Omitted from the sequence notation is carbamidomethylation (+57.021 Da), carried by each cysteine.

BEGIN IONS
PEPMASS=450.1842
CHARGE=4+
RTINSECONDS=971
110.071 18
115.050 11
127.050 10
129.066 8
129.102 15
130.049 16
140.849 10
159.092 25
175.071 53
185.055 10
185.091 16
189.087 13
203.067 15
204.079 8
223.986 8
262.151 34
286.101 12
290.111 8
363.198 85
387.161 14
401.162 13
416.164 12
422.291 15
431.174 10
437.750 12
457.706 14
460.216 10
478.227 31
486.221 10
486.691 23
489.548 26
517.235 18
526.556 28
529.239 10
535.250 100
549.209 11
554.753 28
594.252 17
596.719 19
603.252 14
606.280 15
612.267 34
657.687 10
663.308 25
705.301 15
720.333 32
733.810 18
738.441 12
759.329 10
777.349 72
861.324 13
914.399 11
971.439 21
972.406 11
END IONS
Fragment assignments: y2+ at 262.15, y3+ at 363.20, y4+ at 478.23, y5+ at 535.25, y6+ at 606.28, y7+ at 663.31, y8+ at 720.33, y9+ at 777.35, y10+ at 914.40, y10++ at 457.71, y11+ at 971.44, y11++ at 486.22, y12++ at 554.75, y13++ at 612.27, y14++ at 705.30, y15++ at 733.81, y15+++ at 489.55, b2+ at 203.07, b12++ at 596.72, y4-H2O+ at 460.22, y5-H2O+ at 517.24, y9-H2O+ at 759.33, y13-H2O++ at 603.25, b2-H2O+ at 185.06, a2+ at 175.07, int GG at 115.05, int GA at 129.07, int TS at 189.09, immonium H at 110.07, immonium W at 159.09
Suggested sequence: DSEGWDHGHGGGAGDTSR
Confidence: 0.99
Other possibilities: -
Precursor mass error: -1.2 ppm
Share of listed intensity explained: 72%
Bonds covered: 15 of 17
Protein match: Rabphilin-3A (Rph3a, P47709)
Observed mass: 1796.708 Da

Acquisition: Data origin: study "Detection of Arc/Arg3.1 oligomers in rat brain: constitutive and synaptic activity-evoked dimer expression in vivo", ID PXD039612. The sample analysed here came from Rattus norvegicus. Digestion: trypsin. Acquisition details: instrument Orbitrap Exploris 480, fragmentation HCD.